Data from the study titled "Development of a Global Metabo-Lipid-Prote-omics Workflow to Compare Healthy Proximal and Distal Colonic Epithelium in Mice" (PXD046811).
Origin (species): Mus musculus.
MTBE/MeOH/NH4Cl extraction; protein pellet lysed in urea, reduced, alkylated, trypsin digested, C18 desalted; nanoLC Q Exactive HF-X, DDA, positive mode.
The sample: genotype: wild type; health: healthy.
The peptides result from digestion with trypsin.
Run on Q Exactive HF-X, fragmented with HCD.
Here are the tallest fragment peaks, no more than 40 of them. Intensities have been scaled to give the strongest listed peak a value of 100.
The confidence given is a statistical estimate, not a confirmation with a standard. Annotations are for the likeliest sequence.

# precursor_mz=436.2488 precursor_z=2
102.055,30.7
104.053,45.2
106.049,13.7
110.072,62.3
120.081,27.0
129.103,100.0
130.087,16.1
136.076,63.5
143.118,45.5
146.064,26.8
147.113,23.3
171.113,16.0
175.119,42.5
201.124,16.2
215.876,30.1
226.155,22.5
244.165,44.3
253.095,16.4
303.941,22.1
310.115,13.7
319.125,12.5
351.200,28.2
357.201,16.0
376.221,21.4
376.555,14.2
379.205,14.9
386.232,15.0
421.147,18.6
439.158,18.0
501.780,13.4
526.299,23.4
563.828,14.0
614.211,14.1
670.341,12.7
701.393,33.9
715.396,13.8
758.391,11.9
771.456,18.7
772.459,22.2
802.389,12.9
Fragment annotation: 143.118 a2, 175.119 y1, 701.393 y5, 351.200 y5 2+, 171.113 b2, 758.391 y6
Ranking: {"LGSPWRR": "tentative, 45%", "TQPTSLPK": "speculative, 10%"}
Observed mass: 870.483 Da